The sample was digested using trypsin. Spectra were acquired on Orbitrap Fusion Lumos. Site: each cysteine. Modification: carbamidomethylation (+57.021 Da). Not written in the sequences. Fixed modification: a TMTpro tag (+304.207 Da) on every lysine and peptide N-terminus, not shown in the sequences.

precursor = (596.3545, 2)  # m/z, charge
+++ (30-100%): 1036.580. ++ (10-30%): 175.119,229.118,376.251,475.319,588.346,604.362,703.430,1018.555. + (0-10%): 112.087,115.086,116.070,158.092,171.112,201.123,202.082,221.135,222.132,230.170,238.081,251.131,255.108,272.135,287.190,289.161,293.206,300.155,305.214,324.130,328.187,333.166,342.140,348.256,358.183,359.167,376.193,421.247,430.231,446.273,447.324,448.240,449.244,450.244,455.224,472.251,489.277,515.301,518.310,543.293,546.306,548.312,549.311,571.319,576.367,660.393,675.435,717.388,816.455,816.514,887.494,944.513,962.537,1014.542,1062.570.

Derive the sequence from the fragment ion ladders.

For the precursor at m/z 596.3545 in charge state 2+, the neutral mass is 1190.694 Da.

y series read C-terminus first; origin at water plus a proton (19.018):
y1 175.119: +156.101 = R
y2 289.161: +114.042 = N
y3 376.193: +87.032 = S
y4 489.277: +113.084 = L/I
y5 588.346: +99.069 = V
y6 717.388: +129.042 = E
y7 816.455: +99.067 = V
MH+ minus the last y ion: 375.25 = A with the terminal +304.21

For the b series, read from the N-terminus and start from a proton (1.007):
b1 376.251: +375.244 = A with the terminal +304.21
b2 475.319: +99.068 = V
b3 604.362: +129.043 = E
b4 703.430: +99.068 = V
b5 816.514: +113.084 = L/I
Delta (MH+ - H2O - last b): 357.18 = residues not identified by this step

Sequence matched: AVEVISNR (theoretical mass 1190.694 Da). The mass differences alone cannot distinguish L from I.

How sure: high
Peak assignments:
mz,ion
112.087,immonium R-NH3
158.092,y1-NH3
175.119,y1
272.135,y2-NH3
289.161,y2
305.214,intact tag
328.187,int VEV
348.256,a1
358.183,y3-H2O
359.167,y3-NH3
376.193,y3
376.251,b1
447.324,a2
472.251,y4-NH3
475.319,b2
489.277,y4
571.319,y5-NH3
576.367,a3
588.346,y5
604.362,b3
675.435,a4
703.430,b4
717.388,y6
816.455,y7
816.514,b5